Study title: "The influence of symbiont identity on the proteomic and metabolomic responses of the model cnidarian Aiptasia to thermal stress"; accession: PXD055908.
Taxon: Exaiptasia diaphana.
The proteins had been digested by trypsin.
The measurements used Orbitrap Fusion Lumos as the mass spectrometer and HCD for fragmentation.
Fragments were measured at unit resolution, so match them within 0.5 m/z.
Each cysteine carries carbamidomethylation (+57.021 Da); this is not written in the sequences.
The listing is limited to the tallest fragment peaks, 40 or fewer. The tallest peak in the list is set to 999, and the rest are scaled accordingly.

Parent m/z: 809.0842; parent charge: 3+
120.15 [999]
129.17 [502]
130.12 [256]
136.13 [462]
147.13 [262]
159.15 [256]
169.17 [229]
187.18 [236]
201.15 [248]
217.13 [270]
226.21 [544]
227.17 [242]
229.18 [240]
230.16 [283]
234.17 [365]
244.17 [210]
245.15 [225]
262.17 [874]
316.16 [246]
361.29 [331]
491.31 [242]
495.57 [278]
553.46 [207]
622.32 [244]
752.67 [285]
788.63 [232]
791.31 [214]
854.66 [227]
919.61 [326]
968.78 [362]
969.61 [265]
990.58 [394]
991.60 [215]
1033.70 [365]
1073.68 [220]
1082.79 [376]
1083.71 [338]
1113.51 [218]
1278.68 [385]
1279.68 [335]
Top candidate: FNVEVEGFPKPVIEWYSGISK
P(correct): 0.99
Close rivals: nothing close
Mods: none; Molecular formula: C116H169N25O32; Theoretical neutral mass: 2424.2365 Da; Precursor error: -2.4 ppm; Intensity explained: 55%; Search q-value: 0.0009; Taxon: Exaiptasia diaphana; Order taken from the database: F1-N2, V5-E6, G7-F8, P9-K10, P11-Y16, S17-I19
Fragment annotation:
mz,ion
120.15,immonium F
129.17,y_1-H2O
136.13,immonium Y
147.13,y_1
159.15,immonium W
217.13,y_2-NH3
234.17,y_2
244.17,b_2-H2O
245.15,b_2-NH3
262.17,b_2
361.29,b_3
491.31,y_5
752.67,y_13++
854.66,y_15++
968.78,y_17++
1073.68,y_19-H2O++
1082.79,y_19++
1278.68,y_11
1279.68,y_11 13C